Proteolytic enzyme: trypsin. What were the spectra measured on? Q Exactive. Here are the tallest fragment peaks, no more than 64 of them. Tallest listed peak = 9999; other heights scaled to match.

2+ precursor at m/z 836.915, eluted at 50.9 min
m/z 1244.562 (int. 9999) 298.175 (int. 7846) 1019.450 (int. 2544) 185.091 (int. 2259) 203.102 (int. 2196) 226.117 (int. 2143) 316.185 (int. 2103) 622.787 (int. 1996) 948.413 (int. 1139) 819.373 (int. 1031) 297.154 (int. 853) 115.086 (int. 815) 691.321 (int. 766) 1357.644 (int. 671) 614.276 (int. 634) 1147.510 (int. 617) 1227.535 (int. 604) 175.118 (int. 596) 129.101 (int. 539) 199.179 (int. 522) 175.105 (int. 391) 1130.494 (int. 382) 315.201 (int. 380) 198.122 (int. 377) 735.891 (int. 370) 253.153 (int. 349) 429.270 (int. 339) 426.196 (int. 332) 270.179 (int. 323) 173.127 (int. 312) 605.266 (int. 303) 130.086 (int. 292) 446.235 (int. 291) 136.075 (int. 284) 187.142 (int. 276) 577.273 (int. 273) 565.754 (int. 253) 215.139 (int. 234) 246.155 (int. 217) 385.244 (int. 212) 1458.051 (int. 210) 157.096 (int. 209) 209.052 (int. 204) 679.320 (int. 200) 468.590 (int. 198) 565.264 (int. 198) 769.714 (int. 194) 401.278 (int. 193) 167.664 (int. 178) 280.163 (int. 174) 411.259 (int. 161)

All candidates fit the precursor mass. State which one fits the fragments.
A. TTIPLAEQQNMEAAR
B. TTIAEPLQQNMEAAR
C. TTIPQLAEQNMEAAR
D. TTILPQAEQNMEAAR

It is D, TTILPQAEQNMEAAR. Ion types: b and y; matched: 11 for A, 10 for B, 12 for C and 16 for D.

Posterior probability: 99%
Assignments: y(1) +R at 175.118, y(2) +A at 246.155, y(4) +EA at 446.235, y(5) +M at 577.273, y(6) +N at 691.321, y(7) +Q at 819.373, y(8) +E at 948.413, y(9) +A at 1019.450, y(10) +Q at 1147.510, y(11) +P at 1244.562, y(11)²⁺ at 622.787, y(12) +L at 1357.644, y(12)²⁺ at 679.320, b(2) +TT at 203.102, b(3) +I at 316.185, b(4) +L at 429.270, y(11)-NH3 at 1227.535, y(11)-NH3²⁺ at 614.276, b(2)-H2O at 185.091, b(3)-H2O at 298.175, b(4)-H2O at 411.259, a(2) at 175.105, int(TI-CO) at 187.142, int(PQ-CO) at 198.122, int(TI) at 215.139, int(PQ) at 226.117, int(PQA) at 297.154, int(PQAE) at 426.196